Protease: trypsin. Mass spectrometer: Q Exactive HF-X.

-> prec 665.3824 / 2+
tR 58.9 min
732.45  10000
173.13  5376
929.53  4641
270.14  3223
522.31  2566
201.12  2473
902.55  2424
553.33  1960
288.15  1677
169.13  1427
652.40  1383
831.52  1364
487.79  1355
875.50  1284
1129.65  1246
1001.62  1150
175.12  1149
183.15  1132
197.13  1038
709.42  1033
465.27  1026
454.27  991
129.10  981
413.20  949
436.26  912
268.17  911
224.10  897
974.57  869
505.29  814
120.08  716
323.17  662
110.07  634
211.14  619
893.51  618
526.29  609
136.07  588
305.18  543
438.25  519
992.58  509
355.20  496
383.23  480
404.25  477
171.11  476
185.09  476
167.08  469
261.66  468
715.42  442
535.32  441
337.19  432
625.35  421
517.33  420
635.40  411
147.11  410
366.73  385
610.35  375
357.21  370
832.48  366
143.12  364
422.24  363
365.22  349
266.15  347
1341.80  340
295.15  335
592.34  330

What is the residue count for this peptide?
Peptide length = 13 residues.

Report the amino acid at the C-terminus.
Lysine (K).

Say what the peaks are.
147.11 = y1 +K, 305.18 = y3 +SA, 404.25 = y4 +V, 517.33 = y5 +L, 832.48 = y8 +SLD, 929.53 = y9 +P, 465.27 = y9^2, 1129.65 = y11 +SL, 201.12 = b2 +SI, 288.15 = b3 +S, 129.10 = y1-H2O, 270.14 = b3-H2O, 383.23 = b4-H2O, 173.13 = a2, 413.20 = PSLD internal, 526.29 = PSLDL internal, 625.35 = PSLDLV internal

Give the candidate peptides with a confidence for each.
1. SISLPSLDLVSAK	0.99

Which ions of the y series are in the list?
y1, y3, y4, y5, y8, y9 and y11.

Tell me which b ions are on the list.
b2 and b3.